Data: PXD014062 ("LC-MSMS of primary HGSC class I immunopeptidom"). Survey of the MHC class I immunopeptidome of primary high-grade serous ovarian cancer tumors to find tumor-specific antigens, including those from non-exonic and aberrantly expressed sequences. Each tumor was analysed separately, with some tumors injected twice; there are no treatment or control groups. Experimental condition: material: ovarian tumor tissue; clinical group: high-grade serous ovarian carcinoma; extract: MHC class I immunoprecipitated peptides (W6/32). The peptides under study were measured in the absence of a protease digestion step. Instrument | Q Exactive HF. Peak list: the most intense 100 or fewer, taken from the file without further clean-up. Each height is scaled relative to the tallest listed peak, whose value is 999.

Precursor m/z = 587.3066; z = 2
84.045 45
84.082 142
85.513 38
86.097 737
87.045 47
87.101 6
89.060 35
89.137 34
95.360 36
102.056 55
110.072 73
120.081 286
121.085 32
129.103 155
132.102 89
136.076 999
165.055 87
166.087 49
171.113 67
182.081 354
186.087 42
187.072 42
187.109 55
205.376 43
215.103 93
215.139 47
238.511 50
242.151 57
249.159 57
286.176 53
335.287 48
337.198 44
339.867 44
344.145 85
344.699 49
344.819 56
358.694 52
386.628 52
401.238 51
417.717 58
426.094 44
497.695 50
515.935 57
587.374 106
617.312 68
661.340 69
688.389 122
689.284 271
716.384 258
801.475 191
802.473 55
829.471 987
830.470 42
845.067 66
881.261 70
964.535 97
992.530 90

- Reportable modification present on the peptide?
  The answer is no.

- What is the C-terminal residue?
  Y (tyrosine).

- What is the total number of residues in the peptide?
  A total of 9 residues.

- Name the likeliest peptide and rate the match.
  GQFRQVLYY
Probability correct: 0.98
Alternatives: none in contention

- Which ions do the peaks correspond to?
  182.081: y1+, 186.087: b2+, 617.312: b5+, 716.384: b6+, 358.694: b6++, 829.471: b7+, 992.530: b8+, 688.389: a6+, 801.475: a7+, 964.535: a8+, 84.045: Imm-Q-NH3, 86.097: Imm-L/I, 120.081: Imm-F, 136.076: Imm-Y, 87.101: Imm-L/I 13C, 121.085: Imm-F 13C, 802.473: a7+ 13C, 830.470: b7+ 13C

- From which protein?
  Protein argonaute-3 (AGO3, Q9H9G7), residues 675 to 683.

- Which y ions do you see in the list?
  y1.

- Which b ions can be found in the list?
  b2, b5, b6, b7 and b8.

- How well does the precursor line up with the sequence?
  +0.7 ppm, based on a calculated m/z of 587.3062.